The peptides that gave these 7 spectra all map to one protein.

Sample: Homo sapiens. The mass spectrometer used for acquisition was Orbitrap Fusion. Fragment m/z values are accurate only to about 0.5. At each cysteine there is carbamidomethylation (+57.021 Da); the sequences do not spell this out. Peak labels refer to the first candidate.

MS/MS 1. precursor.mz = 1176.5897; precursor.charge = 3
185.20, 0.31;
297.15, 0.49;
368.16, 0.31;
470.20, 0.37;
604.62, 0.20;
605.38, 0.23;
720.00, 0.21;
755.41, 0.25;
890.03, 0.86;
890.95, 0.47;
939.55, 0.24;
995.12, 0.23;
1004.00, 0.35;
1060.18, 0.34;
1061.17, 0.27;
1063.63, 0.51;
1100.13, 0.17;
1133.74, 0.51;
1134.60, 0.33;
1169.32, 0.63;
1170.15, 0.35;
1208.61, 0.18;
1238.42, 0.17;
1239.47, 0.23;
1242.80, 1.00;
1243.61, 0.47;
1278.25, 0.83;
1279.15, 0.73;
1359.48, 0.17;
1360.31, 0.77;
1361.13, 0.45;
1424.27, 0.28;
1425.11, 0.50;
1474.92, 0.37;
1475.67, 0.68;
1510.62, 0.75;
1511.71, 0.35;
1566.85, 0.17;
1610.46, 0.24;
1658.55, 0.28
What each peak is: 470.20 -> y4 | 755.41 -> y7 +AVD | 1208.61 -> y11 | 720.00 -> y13^2 +DD | 890.03 -> y16^2 +PQD | 939.55 -> y17^2 +V | 1060.18 -> y19^2 +IQ | 1133.74 -> y20^2 +F | 1169.32 -> y21^2 +A | 1242.80 -> y22^2 +F | 1278.25 -> y23^2 +A | 1359.48 -> y24^2 +Y | 1424.27 -> y25^2 +E | 1474.92 -> y26^2 +T | 1510.62 -> y27^2 +A | 1658.55 -> y30^2 +PAQ | 1100.13 -> y30-H2O^3 | 185.20 -> y1 or a2
Suggested sequence: VLPAQATEYAFAFIQVPQDDDAR[Label:13C(6)15N(4)]TDAVDSVVR[Label:13C(6)15N(4)]
Certainty: very strong, 99%
Runners-up: none close

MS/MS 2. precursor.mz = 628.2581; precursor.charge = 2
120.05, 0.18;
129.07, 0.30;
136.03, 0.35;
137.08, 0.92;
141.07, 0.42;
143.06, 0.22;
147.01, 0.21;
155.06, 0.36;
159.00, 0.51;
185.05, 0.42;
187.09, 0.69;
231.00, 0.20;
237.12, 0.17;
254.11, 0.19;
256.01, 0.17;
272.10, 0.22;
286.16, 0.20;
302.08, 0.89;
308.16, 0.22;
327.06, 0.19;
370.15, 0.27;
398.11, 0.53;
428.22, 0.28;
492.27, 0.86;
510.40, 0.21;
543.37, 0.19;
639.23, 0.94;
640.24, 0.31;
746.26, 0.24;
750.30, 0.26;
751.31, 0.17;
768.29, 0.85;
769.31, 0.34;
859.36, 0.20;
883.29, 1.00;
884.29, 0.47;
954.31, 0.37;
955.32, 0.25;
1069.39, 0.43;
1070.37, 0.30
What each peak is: 185.05 -> y1 +R[Label:13C(6)15N(4)] | 272.10 -> y2 +S | 492.27 -> y4 +GY | 639.23 -> y5 +F | 768.29 -> y6 +E | 883.29 -> y7 +D | 954.31 -> y8 +A | 1069.39 -> y9 +D | 187.09 -> b2 +AD | 302.08 -> b3 +D | 254.11 -> y2-H2O | 750.30 -> y6-H2O | 746.26 -> b7-H2O | 159.00 -> a2 | 120.05 -> immonium F | 136.03 -> immonium Y | 640.24 -> y5 isotope | 769.31 -> y6 isotope | 884.29 -> y7 isotope | 955.32 -> y8 isotope | 1070.37 -> y9 isotope
Suggested sequence: ADDADEFGYSR[Label:13C(6)15N(4)]
Certainty: very strong, 99%
Runners-up: none close

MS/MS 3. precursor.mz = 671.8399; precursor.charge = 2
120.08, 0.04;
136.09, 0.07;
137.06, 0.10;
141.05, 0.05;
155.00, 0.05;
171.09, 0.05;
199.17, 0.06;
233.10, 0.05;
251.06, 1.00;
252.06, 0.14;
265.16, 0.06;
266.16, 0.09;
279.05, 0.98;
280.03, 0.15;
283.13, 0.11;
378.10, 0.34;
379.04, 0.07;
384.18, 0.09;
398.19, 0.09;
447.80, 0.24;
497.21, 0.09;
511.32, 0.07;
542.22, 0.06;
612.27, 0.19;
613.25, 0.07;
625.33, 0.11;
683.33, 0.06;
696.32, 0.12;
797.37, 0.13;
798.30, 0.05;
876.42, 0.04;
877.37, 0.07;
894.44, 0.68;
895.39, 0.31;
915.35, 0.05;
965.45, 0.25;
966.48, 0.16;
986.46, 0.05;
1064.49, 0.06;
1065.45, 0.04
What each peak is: 155.00 -> y1 +K[Label:13C(6)15N(2)] | 283.13 -> y2 +Q | 398.19 -> y3 +D | 511.32 -> y4 +L | 625.33 -> y5 +N | 696.32 -> y6 +A | 797.37 -> y7 +T | 894.44 -> y8 +P | 447.80 -> y8^2 | 965.45 -> y9 +A | 1064.49 -> y10 +V | 279.05 -> b2 +DY | 378.10 -> b3 +V | 137.06 -> y1-H2O | 265.16 -> y2-H2O | 266.16 -> y2-NH3 | 876.42 -> y8-H2O | 877.37 -> y8-NH3 | 251.06 -> a2 | 136.09 -> immonium Y | 379.04 -> b3 isotope | 798.30 -> y7 isotope | 895.39 -> y8 isotope | 966.48 -> y9 isotope | 1065.45 -> y10 isotope
Suggested sequence: DYVAPTANLDQK[Label:13C(6)15N(2)]
Certainty: very strong, 99%
Runners-up: none close

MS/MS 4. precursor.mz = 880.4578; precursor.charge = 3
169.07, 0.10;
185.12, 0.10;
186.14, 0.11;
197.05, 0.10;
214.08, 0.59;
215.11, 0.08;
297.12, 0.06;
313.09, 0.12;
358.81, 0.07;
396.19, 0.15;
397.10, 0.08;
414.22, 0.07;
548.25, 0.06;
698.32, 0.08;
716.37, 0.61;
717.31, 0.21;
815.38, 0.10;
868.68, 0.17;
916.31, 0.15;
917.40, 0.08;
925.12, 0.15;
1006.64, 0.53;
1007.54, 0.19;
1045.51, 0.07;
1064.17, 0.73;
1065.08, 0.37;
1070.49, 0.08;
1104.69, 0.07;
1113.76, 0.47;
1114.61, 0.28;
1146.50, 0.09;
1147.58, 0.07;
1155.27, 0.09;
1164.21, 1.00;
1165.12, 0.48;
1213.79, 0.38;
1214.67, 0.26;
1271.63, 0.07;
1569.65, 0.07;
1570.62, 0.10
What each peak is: 185.12 -> y1 +R[Label:13C(6)15N(4)] | 548.25 -> y4 +FSE | 716.37 -> y6 +PA | 358.81 -> y6^2 | 815.38 -> y7 +V | 1045.51 -> y9 +ET | 1146.50 -> y10 +T | 1569.65 -> y15 | 868.68 -> y16^2 +R[Label:13C(6)15N(4)] | 925.12 -> y17^2 +I | 1006.64 -> y18^2 +Y | 1064.17 -> y19^2 +D | 1113.76 -> y20^2 +V | 1164.21 -> y21^2 +T | 1213.79 -> y22^2 +V | 214.08 -> b2 +VN | 313.09 -> b3 +V | 414.22 -> b4 +T | 1070.49 -> b9 | 297.12 -> y2-NH3 | 698.32 -> y6-H2O | 1104.69 -> y20-H2O^2 | 197.05 -> b2-NH3 | 396.19 -> b4-H2O | 186.14 -> a2 | 1155.27 -> y21-H2O^2 or b22-NH3^2 | 717.31 -> y6 isotope | 1147.58 -> y10 isotope
Suggested sequence: VNVTVDYIR[Label:13C(6)15N(4)]PASPATETVPAFSER[Label:13C(6)15N(4)]
Certainty: very strong, 99%
Runners-up: none close

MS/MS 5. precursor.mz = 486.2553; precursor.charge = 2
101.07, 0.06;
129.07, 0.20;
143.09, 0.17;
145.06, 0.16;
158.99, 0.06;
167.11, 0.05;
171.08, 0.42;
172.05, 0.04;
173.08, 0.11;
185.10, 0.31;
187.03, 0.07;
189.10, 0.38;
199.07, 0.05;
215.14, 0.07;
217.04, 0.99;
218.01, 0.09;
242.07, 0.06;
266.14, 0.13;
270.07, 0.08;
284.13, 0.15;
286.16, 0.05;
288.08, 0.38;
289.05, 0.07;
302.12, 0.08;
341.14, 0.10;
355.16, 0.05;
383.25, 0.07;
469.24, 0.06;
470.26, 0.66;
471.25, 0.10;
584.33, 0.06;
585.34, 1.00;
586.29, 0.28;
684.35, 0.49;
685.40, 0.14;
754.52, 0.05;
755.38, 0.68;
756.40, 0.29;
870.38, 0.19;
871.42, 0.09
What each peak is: 185.10 -> y1 +R[Label:13C(6)15N(4)] | 284.13 -> y2 +V | 383.25 -> y3 +V | 470.26 -> y4 +S | 585.34 -> y5 +D | 684.35 -> y6 +V | 755.38 -> y7 +A | 870.38 -> y8 +D | 217.04 -> b2 +TD | 288.08 -> b3 +A | 167.11 -> y1-H2O | 266.14 -> y2-H2O | 199.07 -> b2-H2O | 270.07 -> b3-H2O | 189.10 -> a2 | 471.25 -> y4 isotope | 586.29 -> y5 isotope | 685.40 -> y6 isotope | 756.40 -> y7 isotope | 871.42 -> y8 isotope
Suggested sequence: TDAVDSVVR[Label:13C(6)15N(4)]
Certainty: very strong, 99%
Runners-up: none close

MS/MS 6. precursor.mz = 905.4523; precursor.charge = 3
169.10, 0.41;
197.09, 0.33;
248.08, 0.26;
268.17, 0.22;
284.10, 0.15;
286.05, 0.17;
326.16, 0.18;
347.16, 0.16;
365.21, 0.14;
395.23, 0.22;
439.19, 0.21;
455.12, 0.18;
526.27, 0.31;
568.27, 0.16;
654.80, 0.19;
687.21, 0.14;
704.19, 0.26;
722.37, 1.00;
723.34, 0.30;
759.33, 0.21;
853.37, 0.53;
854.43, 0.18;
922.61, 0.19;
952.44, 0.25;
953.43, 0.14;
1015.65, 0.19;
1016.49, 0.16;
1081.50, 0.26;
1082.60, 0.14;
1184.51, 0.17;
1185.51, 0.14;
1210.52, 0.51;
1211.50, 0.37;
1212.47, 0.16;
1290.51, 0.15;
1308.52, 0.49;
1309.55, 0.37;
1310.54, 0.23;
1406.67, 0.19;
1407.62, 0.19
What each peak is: 284.10 -> y2 +EK[Label:13C(6)15N(2)] | 526.27 -> y4 +LE | 722.37 -> y6 +PV | 853.37 -> y7 +M | 952.44 -> y8 +V | 1081.50 -> y9 +E | 1210.52 -> y10 +E | 1406.67 -> y12 +PV | 704.19 -> y12^2 | 365.21 -> b3 +EK[Label:13C(6)15N(2)]V | 759.33 -> b6 +WAH | 1308.52 -> b10 | 654.80 -> b10^2 | 395.23 -> y3-H2O | 248.08 -> b2-H2O | 347.16 -> b3-H2O | 1290.51 -> b10-H2O | 922.61 -> b15-H2O^2 | 723.34 -> y6 isotope | 854.43 -> y7 isotope | 953.43 -> y8 isotope | 1211.50 -> y10 isotope | 1407.62 -> y12 isotope
Suggested sequence: EK[Label:13C(6)15N(2)]VWAHYEEQPVEEVMPVLEEK[Label:13C(6)15N(2)]
Certainty: very strong, 99%
Runners-up: none close

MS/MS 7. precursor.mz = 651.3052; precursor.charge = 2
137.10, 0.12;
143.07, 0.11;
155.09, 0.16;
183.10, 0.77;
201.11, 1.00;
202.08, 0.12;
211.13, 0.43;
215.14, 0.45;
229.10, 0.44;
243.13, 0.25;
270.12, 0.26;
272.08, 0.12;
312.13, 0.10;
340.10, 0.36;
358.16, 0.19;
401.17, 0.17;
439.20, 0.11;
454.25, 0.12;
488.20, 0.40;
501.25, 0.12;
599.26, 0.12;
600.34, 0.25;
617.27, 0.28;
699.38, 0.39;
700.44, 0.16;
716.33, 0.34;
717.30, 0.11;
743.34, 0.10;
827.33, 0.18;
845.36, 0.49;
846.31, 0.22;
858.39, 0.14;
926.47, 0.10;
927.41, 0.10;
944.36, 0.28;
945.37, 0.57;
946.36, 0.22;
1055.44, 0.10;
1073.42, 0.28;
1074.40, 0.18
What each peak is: 155.09 -> y1 +K[Label:13C(6)15N(2)] | 270.12 -> y2 +D | 401.17 -> y3 +M | 488.20 -> y4 +S | 617.27 -> y5 +E | 716.33 -> y6 +V | 845.36 -> y7 +E | 944.36 -> y8 +V | 1073.42 -> y9 +E | 229.10 -> b2 +EV | 358.16 -> b3 +E | 137.10 -> y1-H2O | 599.26 -> y5-H2O | 827.33 -> y7-H2O | 926.47 -> y8-H2O | 1055.44 -> y9-H2O | 211.13 -> b2-H2O | 340.10 -> b3-H2O | 439.20 -> b4-H2O | 201.11 -> a2 | 717.30 -> y6 isotope | 846.31 -> y7 isotope | 1074.40 -> y9 isotope
Suggested sequence: EVEVEVESMDK[Label:13C(6)15N(2)]
Certainty: very strong, 99%
Runners-up: none close

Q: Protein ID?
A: Staphylococcal nuclease domain-containing protein 1 (SND1, Q7KZF4).

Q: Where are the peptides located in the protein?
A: DYVAPTANLDQK (328-339), VNVTVDYIRPASPATETVPAFSER (415-438), EVEVEVESMDK (593-603), EKVWAHYEEQPVEEVMPVLEEK (655-676), VLPAQATEYAFAFIQVPQDDDARTDAVDSVVR (788-819), TDAVDSVVR (811-819), ADDADEFGYSR (900-910).

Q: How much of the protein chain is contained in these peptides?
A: 112 of 910 residues; coverage 12%.